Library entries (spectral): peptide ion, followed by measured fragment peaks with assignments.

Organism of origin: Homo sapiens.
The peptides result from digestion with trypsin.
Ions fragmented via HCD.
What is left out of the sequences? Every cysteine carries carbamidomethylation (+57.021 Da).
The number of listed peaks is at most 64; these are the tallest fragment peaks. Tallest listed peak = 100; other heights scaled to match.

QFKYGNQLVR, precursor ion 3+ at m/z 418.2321
101.071|16 "a1"
110.072|20
120.081|52 "imm(F)"
127.050|10
128.107|9
129.102|65
130.086|11
133.127|14
136.076|60 "imm(Y)"
137.116|13
147.112|9
149.023|16
155.127|7
158.092|12 "y1-NH3"
173.128|91
175.119|60 "y1"
185.127|9
185.165|5
197.128|8
199.181|9
201.124|12
228.134|8
230.129|5
231.113|32
233.132|7
235.144|12
241.130|11
243.133|4
249.163|18
257.161|12 "y2-NH3"
259.107|7 "b2-NH3"
274.187|79 "y2"
288.183|21
338.165|10
338.661|11
361.169|4 "b6-NH3++"
369.190|7
382.181|4
386.233|10
387.271|53 "y3"
406.550|15
412.228|34 "p-H2O+++"
450.715|16
478.307|10
493.794|4
497.280|8
498.307|28 "y4-NH3"
503.757|8
515.332|25 "y4"
522.269|4
525.268|100
528.279|9
532.256|8
550.266|18 "b4-NH3"
575.360|20
606.304|8 "b5-H2O"
607.302|14
608.296|4
686.393|16 "y6"
721.331|8 "b6-NH3"
738.354|11 "b6"
792.376|16
832.352|13
849.456|21 "y7"
Certainty: 0.99

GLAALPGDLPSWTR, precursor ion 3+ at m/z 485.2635
115.087|2 "internal AA-CO"
127.086|2 "internal PG-CO"
143.081|3 "internal AA"
143.118|35 "a2"
155.081|4 "internal PG"
157.097|4 "internal PS-CO"
157.133|2 "internal LA-CO"
159.091|4 "imm(W)"
171.112|21 "b2"
175.118|8 "y1"
183.149|2 "internal LP-CO"
185.092|4 "internal PS"
185.128|1 "internal LA"
197.128|4
198.122|2
211.144|4 "internal LP"
239.175|2
242.149|22 "b3"
256.165|3 "internal LAA"
259.139|4 "y2-NH3"
268.164|3 "internal LPG"
270.108|46 "internal PGD"
276.166|5 "y2"
285.191|7 "a4"
310.211|6
313.186|26 "b4"
323.668|29 "y5++"
324.225|1
327.238|2
353.160|2
355.196|12
355.234|3
381.248|8
383.191|16 "internal LPGD"
398.275|15 "a5"
426.270|14 "b5"
440.212|1
445.219|2 "y3-NH3"
454.223|1
462.245|14 "y3"
505.755|4 "y9-H2O++"
507.253|1
514.760|13 "y9++"
525.254|2
531.267|2 "y4-H2O"
532.259|1
549.277|37 "y4"
553.295|1
559.261|2
582.287|2
628.318|9 "y5-H2O"
629.313|8
630.307|2
646.329|100 "y5"
667.375|2 "a8"
677.360|2 "b8-H2O"
695.370|5 "b8"
741.402|1 "y6-H2O"
759.413|11 "y6"
874.439|4 "y7"
913.449|2 "y8-H2O"
931.460|10 "y8"
1010.502|2 "y9-H2O"
1028.513|10 "y9"
Certainty: 0.99